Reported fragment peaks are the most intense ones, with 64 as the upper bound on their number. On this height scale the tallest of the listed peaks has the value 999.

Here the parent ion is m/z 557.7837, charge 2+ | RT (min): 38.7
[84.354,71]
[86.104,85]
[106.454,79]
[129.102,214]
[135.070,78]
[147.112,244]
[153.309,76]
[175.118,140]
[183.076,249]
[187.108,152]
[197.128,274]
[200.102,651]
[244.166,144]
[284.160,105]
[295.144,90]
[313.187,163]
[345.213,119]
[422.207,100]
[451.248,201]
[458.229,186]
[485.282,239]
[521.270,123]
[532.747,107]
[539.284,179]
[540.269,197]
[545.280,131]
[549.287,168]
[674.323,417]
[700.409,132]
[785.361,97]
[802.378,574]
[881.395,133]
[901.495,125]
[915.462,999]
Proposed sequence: AQLQEQNQR
Confidence: very high
PTMs: none; Mass error: +0.1 ppm; Bonds covered: 5 of 8; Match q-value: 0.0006; Measured neutral mass: 1113.553 Da; Residues the ladder does not order: A1-Q2, Q6-Q8
Assignments:
y1	175.118
y4	545.280
y5	674.323
y6	802.378
y7	915.462
y7++	458.229
b2	200.102
b3	313.187
y6-NH3	785.361
b2-NH3	183.076

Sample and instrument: Sample details: organism: Saccharomyces cerevisiae. The proteins were cleaved with trypsin. Which fragmentation method? HCD.